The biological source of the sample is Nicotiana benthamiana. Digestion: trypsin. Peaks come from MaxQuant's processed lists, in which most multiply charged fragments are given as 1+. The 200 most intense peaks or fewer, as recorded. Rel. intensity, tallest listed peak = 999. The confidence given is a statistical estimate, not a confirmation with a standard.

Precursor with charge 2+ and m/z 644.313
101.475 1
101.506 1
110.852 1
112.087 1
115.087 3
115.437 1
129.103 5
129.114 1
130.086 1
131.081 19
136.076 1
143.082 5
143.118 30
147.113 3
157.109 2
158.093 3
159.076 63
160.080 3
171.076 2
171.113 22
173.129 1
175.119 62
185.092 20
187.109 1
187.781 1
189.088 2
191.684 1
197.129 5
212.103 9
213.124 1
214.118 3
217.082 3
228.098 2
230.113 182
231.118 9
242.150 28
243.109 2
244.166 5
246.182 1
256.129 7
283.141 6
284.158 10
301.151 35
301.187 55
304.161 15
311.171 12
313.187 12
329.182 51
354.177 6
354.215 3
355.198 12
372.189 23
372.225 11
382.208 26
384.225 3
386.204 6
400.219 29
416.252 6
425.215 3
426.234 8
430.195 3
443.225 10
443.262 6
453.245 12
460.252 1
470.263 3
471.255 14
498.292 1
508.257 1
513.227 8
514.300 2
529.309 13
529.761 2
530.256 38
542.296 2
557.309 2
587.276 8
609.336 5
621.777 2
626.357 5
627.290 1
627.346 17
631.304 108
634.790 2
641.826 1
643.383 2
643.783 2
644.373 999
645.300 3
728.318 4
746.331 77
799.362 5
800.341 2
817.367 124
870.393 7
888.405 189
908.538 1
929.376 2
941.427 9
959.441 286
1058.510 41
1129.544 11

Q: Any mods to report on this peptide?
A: None to report.

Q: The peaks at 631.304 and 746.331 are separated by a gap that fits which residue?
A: The gap amounts to 115.027; the matching residue is aspartate (D) at residue mass 115.027.

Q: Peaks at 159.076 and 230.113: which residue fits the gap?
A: The gap is 71.037, which matches alanine (A), residue mass 71.037.

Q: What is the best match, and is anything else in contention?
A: SAAVAAADTPEER (0.99)

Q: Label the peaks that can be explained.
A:
imm. R-NH3	112.087
int AA-CO	115.087
imm. R	129.114
a2	131.081
int AA	143.082
int AV-CO	143.118
y1-H2O	157.109
y1-NH3	158.093
b2	159.076
b2 M+1	160.080
int AV	171.113
y1	175.119
int DT-CO	189.088
b3-H2O	212.103
int AAA	214.118
int DT	217.082
b3	230.113
b3 M+1	231.118
int AAV	242.150
a4	301.187
y2	304.161
b4-H2O	311.171
int AAVA	313.187
b4	329.182
a5	372.225
b5-H2O	382.208
b5	400.219
a6	443.262
b6-H2O	453.245
b6	471.255
y4-NH3	513.227
a7	514.300
y10++	529.761
y4	530.256
b7	542.296
y5	631.304
y6-H2O	728.318
y6	746.331
y7-H2O	799.362
y7-NH3	800.341
y7	817.367
y8-H2O	870.393
y8	888.405
y9-H2O	941.427
y9	959.441
y10	1058.510
y11	1129.544

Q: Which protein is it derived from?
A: Leukocyte receptor cluster member 8 homolog isoform X1 (LOC104221780, A0A1U7W976, Nicotiana sylvestris), residues 727 to 739 (not unique: other genes encoding it, 1).

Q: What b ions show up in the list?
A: b2, b3, b4, b5, b6 and b7.

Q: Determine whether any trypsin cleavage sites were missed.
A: No missed cleavages.